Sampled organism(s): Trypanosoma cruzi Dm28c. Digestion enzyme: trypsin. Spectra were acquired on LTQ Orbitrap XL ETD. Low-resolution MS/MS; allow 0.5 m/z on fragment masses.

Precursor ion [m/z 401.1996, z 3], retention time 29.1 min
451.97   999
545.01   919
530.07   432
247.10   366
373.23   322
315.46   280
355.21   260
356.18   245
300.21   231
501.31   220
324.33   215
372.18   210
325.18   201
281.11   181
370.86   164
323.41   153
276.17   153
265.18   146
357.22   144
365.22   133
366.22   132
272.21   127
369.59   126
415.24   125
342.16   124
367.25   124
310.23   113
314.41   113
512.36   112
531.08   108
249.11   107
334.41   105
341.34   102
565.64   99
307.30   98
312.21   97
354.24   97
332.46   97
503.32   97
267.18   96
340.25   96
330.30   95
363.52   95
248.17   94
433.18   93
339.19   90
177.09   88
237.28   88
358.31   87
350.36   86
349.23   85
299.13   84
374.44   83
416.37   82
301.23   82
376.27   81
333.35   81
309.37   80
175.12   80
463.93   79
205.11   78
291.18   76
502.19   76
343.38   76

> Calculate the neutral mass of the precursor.
With 1.00728 as the proton mass, (m/z − 1.00728) × 3 = 1200.577 Da.

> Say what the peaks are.
  276.17 y2
  300.21 b2
  415.24 b3
  451.97 y7²⁺
  463.93 b7²⁺
  512.36 b4
  545.01 y8²⁺

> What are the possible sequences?
#1 LWDPEREEK	high, 95%

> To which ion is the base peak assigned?
The m/z 451.97 peak is y7²⁺, meaning the last 7 residues (DPEREEK), charge 2+.